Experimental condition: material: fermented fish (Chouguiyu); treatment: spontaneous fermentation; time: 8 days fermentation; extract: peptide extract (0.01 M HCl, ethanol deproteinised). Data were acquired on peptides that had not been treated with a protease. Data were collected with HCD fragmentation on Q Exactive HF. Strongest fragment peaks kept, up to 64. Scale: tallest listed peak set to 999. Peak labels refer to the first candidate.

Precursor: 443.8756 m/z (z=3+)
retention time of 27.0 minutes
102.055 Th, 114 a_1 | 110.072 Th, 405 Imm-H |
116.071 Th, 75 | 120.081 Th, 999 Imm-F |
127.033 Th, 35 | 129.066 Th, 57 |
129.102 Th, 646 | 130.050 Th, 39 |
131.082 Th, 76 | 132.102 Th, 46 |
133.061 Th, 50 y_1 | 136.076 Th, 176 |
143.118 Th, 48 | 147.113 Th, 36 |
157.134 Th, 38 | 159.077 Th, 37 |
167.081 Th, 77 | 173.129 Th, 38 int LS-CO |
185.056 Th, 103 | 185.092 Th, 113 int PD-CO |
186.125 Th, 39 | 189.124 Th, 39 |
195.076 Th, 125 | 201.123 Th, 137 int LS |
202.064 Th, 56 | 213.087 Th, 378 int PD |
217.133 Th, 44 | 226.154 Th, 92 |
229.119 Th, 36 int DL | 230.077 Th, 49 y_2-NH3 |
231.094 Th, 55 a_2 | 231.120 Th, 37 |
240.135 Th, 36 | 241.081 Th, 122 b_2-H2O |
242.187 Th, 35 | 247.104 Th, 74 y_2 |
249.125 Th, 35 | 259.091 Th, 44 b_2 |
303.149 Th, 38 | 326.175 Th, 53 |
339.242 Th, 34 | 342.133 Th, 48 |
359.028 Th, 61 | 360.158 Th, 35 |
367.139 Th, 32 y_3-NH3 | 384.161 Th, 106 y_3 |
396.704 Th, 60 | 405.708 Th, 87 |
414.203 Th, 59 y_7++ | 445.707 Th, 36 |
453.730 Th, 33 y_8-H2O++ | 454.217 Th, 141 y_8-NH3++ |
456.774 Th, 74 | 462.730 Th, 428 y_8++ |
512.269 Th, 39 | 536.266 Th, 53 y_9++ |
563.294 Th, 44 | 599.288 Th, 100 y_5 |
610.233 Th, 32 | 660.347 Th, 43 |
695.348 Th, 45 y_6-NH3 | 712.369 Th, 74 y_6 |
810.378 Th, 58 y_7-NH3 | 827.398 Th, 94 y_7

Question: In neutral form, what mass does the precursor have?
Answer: 1328.605 Da, i.e. (m/z − 1.00728) × 3.

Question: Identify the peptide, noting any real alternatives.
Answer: EEFPDLSKHNN (confident, 99%)

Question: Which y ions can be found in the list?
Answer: y1, y2, y3, y5, y6, y7, y8 and y9.